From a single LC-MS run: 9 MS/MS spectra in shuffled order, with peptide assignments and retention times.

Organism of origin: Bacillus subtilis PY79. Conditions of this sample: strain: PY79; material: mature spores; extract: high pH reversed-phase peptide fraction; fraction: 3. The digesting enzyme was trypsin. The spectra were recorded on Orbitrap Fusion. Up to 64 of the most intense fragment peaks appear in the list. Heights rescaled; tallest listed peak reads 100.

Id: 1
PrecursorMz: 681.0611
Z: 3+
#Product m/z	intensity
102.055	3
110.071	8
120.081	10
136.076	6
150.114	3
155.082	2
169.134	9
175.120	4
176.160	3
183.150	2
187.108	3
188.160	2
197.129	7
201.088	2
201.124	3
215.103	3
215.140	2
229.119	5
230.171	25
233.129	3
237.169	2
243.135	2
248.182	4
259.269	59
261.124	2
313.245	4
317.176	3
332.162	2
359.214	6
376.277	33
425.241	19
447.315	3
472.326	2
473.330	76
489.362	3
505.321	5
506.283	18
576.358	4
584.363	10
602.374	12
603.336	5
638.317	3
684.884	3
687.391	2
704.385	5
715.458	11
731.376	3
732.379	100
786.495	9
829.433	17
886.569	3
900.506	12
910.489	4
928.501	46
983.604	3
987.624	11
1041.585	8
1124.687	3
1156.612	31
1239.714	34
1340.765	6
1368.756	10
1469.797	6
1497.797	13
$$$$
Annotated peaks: imm(E) (102.055) | imm(F) (120.081) | internal-PV-CO (169.134) | internal-DV-CO (187.108) | internal-PV (197.129) | internal-ID-CO (201.124) | internal-DV (215.103) | internal-IE-CO (215.140) | internal-ID (229.119) | whole tag (230.171) | y2^2 (237.169) | internal-IE (243.135) | b1 (359.214) | y1 (376.277) | internal-PVID (425.241) | y2 (473.330) | b2 (506.283) | y3-H2O (584.363) | y3 (602.374) | b3 (603.336) | a4 (704.385) | y4 (715.458) | b4 (732.379) | y5 (786.495) | b5 (829.433) | a6 (900.506) | b6-H2O (910.489) | b6 (928.501) | b7 (1041.585) | b8 (1156.612)
Peptide call: [TMT6plex]-EFPEPVIDVAIEPK[TMT6plex] (99%)
Eluted at 93.4 min

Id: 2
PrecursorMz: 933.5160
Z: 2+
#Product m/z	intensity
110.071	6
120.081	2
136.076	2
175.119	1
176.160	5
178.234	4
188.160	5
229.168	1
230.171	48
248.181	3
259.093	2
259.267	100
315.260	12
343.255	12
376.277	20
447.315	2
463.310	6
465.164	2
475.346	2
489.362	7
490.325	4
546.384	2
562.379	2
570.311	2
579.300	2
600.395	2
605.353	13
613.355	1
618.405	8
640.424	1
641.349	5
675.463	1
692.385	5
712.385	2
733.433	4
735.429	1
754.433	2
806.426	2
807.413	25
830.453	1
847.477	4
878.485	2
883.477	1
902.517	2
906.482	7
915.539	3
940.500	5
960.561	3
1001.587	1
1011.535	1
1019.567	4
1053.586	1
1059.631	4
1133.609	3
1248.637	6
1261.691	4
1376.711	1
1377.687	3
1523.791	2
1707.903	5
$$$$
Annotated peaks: imm(F) (120.081) | whole tag (230.171) | a1 (315.260) | b1 (343.255) | y1 (376.277) | internal-FN[Deamidated]SD (465.164) | y2 (489.362) | b2 (490.325) | y3-H2O (600.395) | b3 (605.353) | y3 (618.405) | b4 (692.385) | y4 (733.433) | b5 (807.413) | y5-NH3 (830.453) | y5 (847.477) | a6 (878.485) | b6 (906.482) | y6 (960.561) | b7 (1019.567) | y7 (1059.631) | b8 (1133.609) | b9 (1248.637) | y9 (1261.691) | y10 (1376.711) | b10 (1377.687) | y11 (1523.791)
Peptide call: [TMT6plex]-IFN[Deamidated]SDVLNDELK[TMT6plex] (99%)
Eluted at 91.4 min

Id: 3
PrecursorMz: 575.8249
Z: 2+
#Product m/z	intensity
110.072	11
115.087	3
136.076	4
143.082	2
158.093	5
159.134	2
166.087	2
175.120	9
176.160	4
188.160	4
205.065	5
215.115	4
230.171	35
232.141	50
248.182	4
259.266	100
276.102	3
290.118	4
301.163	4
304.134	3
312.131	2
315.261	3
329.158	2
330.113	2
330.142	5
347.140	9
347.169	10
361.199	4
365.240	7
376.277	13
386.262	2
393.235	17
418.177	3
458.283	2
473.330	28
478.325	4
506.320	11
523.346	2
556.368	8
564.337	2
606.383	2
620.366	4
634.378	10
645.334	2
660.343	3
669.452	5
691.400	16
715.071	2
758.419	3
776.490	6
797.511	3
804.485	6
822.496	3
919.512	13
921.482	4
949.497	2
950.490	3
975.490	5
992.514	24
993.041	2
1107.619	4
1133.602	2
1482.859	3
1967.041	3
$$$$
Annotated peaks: imm(Y) (136.076) | y1-NH3 (158.093) | y1 (175.120) | y2-NH3 (215.115) | whole tag (230.171) | y2 (232.141) | y3-H2O (329.158) | y3-NH3 (330.142) | y3 (347.169) | a1 (365.240) | b1 (393.235) | a2 (478.325) | b2 (506.320) | a3 (606.383) | b3 (634.378) | y6 (645.334) | b4 (691.400) | y7 (758.419) | a5 (776.490) | b5 (804.485) | b6 (919.512)
Peptide call: [TMT6plex]-YIQGLN[Deamidated]GR (99%)
Eluted at 40.9 min

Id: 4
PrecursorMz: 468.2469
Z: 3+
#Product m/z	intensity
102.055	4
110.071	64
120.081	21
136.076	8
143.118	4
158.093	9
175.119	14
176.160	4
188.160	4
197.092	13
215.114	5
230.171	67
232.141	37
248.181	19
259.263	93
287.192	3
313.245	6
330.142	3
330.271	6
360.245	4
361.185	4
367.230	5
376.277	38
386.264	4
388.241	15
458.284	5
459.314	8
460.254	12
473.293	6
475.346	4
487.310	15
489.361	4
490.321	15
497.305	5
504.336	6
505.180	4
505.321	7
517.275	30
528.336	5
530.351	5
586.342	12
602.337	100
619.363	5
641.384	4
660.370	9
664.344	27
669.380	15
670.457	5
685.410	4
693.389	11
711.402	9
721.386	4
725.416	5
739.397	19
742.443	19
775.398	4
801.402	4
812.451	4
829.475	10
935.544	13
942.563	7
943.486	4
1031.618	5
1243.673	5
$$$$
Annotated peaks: imm(H) (110.071) | imm(F) (120.081) | y1-NH3 (158.093) | y1 (175.119) | y2-NH3 (215.114) | whole tag (230.171) | y2 (232.141) | b1 (287.192) | y3-NH3 (330.142) | a2 (360.245) | b2 (388.241) | a3 (459.314) | y4 (460.254) | b3 (487.310) | y5 (517.275) | b4 (602.337) | y6 (664.344) | a5 (711.402) | b5-H2O (721.386) | b5 (739.397) | y7 (801.402) | b7 (943.486)
Peptide call: [TMT6plex]-GTVN[Deamidated]HFGLDGR (99%)
Eluted at 38.6 min

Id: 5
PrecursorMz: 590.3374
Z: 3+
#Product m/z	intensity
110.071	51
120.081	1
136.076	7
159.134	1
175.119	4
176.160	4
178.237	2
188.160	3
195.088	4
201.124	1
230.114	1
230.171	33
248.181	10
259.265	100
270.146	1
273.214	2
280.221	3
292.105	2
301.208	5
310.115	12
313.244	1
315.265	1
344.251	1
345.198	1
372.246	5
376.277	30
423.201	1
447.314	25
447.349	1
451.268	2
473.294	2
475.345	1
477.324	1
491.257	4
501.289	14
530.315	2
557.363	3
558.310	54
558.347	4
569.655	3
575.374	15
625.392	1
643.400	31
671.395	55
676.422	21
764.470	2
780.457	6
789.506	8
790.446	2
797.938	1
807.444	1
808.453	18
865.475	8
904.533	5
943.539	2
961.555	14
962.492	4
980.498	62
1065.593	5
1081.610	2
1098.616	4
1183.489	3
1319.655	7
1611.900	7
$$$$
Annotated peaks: imm(H) (110.071) | internal-HG (195.088) | internal-TQ (230.114) | whole tag (230.171) | a1 (273.214) | b1 (301.208) | internal-HGD (310.115) | a2 (344.251) | b2 (372.246) | y1 (376.277) | internal-IHGD (423.201) | y2 (447.314) | a3 (473.294) | b3 (501.289) | a4 (530.315) | y3-H2O (557.363) | b4 (558.310) | y3-NH3 (558.347) | y3 (575.374) | a5 (643.400) | b5 (671.395) | y4 (676.422) | a6 (780.457) | y5 (789.506) | b6-H2O (790.446) | b6 (808.453) | b7 (865.475) | y6 (904.533) | y7-H2O (943.539) | y7 (961.555) | b8-H2O (962.492) | b8 (980.498) | y8 (1098.616)
Peptide call: [TMT6plex]-AAEGIHGDLTQAK[TMT6plex] (99%)
Eluted at 36.7 min

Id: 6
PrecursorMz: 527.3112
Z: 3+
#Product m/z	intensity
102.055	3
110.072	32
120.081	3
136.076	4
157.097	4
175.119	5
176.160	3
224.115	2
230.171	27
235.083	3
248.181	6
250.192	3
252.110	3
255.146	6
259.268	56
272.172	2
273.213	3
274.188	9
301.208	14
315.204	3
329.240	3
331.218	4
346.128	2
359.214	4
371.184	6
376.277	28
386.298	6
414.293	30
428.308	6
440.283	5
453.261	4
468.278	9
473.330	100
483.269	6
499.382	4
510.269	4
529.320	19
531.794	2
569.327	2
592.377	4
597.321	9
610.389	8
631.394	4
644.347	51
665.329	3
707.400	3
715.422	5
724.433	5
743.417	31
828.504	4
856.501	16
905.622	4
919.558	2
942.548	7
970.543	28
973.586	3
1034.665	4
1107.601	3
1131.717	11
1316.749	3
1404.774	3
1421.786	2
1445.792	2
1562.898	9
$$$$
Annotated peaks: imm(H) (110.072) | internal-NH-CO (224.115) | whole tag (230.171) | internal-NH (252.110) | a1 (273.213) | b1 (301.208) | y1 (376.277) | a2 (386.298) | b2 (414.293) | y2 (473.330) | b3 (529.320) | y3-H2O (592.377) | y3 (610.389) | b4 (644.347) | y4-NH3 (707.400) | a5 (715.422) | y4 (724.433) | b5 (743.417) | a6 (828.504) | b6 (856.501) | y6-NH3 (919.558) | a7 (942.548) | b7 (970.543) | b8 (1107.601)
Peptide call: [TMT6plex]-ALN[Deamidated]DVLNHPK[TMT6plex] (99%)
Eluted at 45.8 min

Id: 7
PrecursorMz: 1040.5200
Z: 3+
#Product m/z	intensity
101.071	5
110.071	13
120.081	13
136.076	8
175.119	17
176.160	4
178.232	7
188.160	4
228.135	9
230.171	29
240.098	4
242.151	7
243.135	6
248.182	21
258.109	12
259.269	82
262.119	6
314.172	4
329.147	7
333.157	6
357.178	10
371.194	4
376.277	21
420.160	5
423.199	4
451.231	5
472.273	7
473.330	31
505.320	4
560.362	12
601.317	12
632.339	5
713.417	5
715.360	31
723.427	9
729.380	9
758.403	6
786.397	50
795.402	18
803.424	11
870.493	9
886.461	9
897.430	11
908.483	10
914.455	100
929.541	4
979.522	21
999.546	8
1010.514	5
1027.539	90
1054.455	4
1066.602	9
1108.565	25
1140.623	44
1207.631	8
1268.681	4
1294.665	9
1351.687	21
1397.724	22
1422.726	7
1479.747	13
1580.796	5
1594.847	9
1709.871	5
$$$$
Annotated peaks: imm(Q) (101.071) | imm(Y) (136.076) | y1 (175.119) | whole tag (230.171) | internal-QE-H2O (240.098) | internal-QL (242.151) | internal-LE (243.135) | internal-QE (258.109) | internal-EAI (314.172) | internal-QEA (329.147) | internal-IQE (371.194) | b2 (472.273) | b3 (601.317) | y5 (632.339) | b4 (715.360) | a5 (758.403) | b5 (786.397) | y6 (795.402) | a6 (886.461) | b6-NH3 (897.430) | y7 (908.483) | b6 (914.455) | y8 (979.522) | a7 (999.546) | b7-NH3 (1010.514) | b7 (1027.539) | y9 (1108.565) | b8 (1140.623) | y10 (1207.631) | b9 (1268.681) | y11 (1294.665) | y12 (1351.687) | b10 (1397.724) | y13 (1422.726) | y14 (1479.747) | y15 (1580.796)
Peptide call: [TMT6plex]-NQENAQLIQEAATGAGSVEAIYNTLER (90%)
Eluted at 99.9 min

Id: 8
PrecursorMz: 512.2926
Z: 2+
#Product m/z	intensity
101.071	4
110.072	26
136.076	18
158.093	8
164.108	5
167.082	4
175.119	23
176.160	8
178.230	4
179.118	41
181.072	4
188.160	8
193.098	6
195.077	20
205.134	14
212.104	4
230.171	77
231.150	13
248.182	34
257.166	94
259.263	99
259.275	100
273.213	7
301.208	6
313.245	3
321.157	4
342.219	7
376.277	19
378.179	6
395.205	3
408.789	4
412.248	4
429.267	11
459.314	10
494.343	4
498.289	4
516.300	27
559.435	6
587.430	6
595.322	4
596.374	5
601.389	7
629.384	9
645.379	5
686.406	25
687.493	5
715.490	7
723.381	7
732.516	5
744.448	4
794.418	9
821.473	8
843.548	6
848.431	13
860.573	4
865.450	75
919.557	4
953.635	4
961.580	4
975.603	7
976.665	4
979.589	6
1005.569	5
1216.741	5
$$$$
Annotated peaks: imm(Q) (101.071) | imm(Y) (136.076) | y1-NH3 (158.093) | y1 (175.119) | whole tag (230.171) | a1 (273.213) | b1 (301.208) | y2-NH3 (321.157) | y3-NH3 (378.179) | y3 (395.205) | b2 (429.267) | b3-H2O (498.289) | b3 (516.300) | y5 (595.322) | a4 (601.389) | b4 (629.384) | b5 (686.406) | y6 (723.381)
Peptide call: [TMT6plex]-AQSIGYR (99%)
Eluted at 23.2 min

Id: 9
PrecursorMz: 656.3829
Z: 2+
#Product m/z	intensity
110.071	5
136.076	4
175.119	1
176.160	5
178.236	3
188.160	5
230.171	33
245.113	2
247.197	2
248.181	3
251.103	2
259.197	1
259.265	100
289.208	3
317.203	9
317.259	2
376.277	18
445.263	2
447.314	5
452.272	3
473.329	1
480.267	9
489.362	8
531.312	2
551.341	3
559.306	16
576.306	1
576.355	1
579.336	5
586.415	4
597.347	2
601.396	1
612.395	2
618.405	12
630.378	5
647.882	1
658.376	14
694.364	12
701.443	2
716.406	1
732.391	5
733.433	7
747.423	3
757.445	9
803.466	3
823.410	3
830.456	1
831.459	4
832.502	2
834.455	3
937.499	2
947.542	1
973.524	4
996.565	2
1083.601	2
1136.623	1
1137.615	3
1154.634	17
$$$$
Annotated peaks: imm(Y) (136.076) | whole tag (230.171) | a1 (289.208) | b1 (317.203) | y1 (376.277) | a2 (452.272) | b2 (480.267) | y2 (489.362) | a3 (551.341) | b3 (579.336) | y3 (618.405) | b4 (694.364) | y4-NH3 (716.406) | y4 (733.433) | b5 (823.410) | y5 (832.502)
Peptide call: [TMT6plex]-SYVN[Deamidated]ELK[TMT6plex] (99%)
Eluted at 42.5 min